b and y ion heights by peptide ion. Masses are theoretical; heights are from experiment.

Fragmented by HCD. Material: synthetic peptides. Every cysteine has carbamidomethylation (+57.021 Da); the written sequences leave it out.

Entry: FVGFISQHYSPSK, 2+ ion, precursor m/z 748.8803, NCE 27
    [147.113:5] = y1
    [234.145:4] = y2
    [247.144:32] = b2
    [304.166:30] = b3
    [331.198:38] = y3
    [418.230:28] = y4
    [451.234:19] = b4
    [467.225:5] = y8++
    [523.767:8] = y9++
    [564.318:7] = b5
    [581.293:14] = y5
    [583.785:1] = b10++
    [597.301:12] = y10++
    [625.812:100] = y11++
    [632.311:1] = b11++
    [651.350:1] = b6
    [675.346:24] = y12++
    [718.352:20] = y6
    [779.409:2] = b7
    [846.410:10] = y7
    [916.468:9] = b8
    [933.442:67] = y8
    [1046.526:44] = y9
    [1079.531:12] = b9
    [1166.563:17] = b10
    [1193.595:7] = y10
    [1250.616:63] = y11
    [1263.616:1] = b11
    [1349.685:2] = y12
    [1350.648:3] = b12

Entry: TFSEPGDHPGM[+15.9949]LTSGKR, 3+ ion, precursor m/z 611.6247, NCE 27
    [175.119:2] = y1
    [249.123:24] = b2
    [336.155:5] = b3
    [447.267:1] = y4
    [465.198:3] = b4
    [481.758:4] = y9++
    [548.315:1] = y5
    [550.287:7] = y10++
    [607.801:1] = y11++
    [636.312:2] = y12++
    [661.399:1] = y6
    [684.838:92] = y13++
    [749.359:7] = y14++
    [792.875:100] = y15++
    [865.456:1] = y8
    [866.410:3] = y16++
    [871.358:1] = b8
    [962.509:5] = y9
    [1099.568:1] = y10

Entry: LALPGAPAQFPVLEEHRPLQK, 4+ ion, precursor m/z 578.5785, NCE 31
    [147.113:10] = y1
    [185.128:36] = b2
    [275.171:2] = y2
    [298.213:9] = b3
    [389.738:3] = y6++
    [449.258:27] = y11+++
    [452.287:2] = b5
    [485.308:7] = y4
    [498.281:5] = y12+++
    [518.780:3] = y8++
    [523.324:15] = b6
    [575.322:15] = y9++
    [596.997:17] = y15+++
    [624.857:12] = y10++
    [641.409:3] = y5
    [672.034:40] = y18+++
    [673.383:100] = y11++
    [691.414:3] = b8
    [733.408:3] = y20+++
    [746.917:31] = y12++
    [778.468:4] = y6
    [810.946:7] = y13++
    [819.472:12] = b9
    [846.465:8] = y14++
    [894.991:23] = y15++
    [907.511:5] = y7
    [959.021:4] = y17++
    [1036.553:4] = y8
    [1149.637:5] = y9
    [1345.759:2] = y11

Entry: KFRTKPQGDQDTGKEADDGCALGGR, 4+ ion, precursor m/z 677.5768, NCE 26
    [175.119:3] = y1
    [289.162:11] = y3
    [402.246:10] = y4
    [443.767:3] = b7++
    [473.283:10] = y5
    [529.791:12] = b9++
    [529.946:6] = b14+++
    [572.960:15] = b15+++
    [593.820:5] = b10++
    [596.639:17] = b16+++
    [633.314:7] = y6
    [634.982:31] = b17+++
    [651.333:29] = b11++
    [653.296:5] = y13++
    [661.414:5] = b5
    [673.324:100] = b18+++
    [682.964:8] = y20+++
    [690.335:17] = y7
    [692.331:4] = b19+++
    [701.857:5] = b12++
    [703.820:18] = y14++
    [730.368:15] = b13++
    [745.675:7] = b20+++
    [761.334:5] = y15++
    [769.354:8] = b21+++
    [794.416:9] = b14++
    [805.362:15] = y8
    [825.363:5] = y16++
    [860.402:4] = y24+++
    [911.387:4] = y18++
    [920.389:11] = y9
    [991.426:10] = y10
    [1120.469:7] = y11

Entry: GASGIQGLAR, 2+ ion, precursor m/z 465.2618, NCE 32
    [129.066:15] = b2
    [175.119:16] = y1
    [216.098:8] = b3
    [246.156:11] = y2
    [272.664:4] = y5++
    [273.119:10] = b4
    [329.206:4] = y6++
    [357.716:1] = y7++
    [359.240:6] = y3
    [386.203:8] = b5
    [401.233:3] = y8++
    [416.262:69] = y4
    [514.262:1] = b6
    [544.320:100] = y5
    [657.404:18] = y6
    [714.426:31] = y7
    [801.458:28] = y8

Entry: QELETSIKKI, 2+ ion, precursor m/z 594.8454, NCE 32
    [132.102:11] = y1
    [258.108:51] = b2
    [260.197:100] = y2
    [345.231:6] = y6++
    [371.193:23] = b3
    [388.292:52] = y3
    [409.753:12] = y7++
    [466.295:20] = y8++
    [500.235:7] = b4
    [501.376:11] = y4
    [529.298:32] = b9++
    [588.408:33] = y5
    [689.456:61] = y6
    [818.498:51] = y7
    [929.494:6] = b8
    [931.582:66] = y8
    [1060.625:13] = y9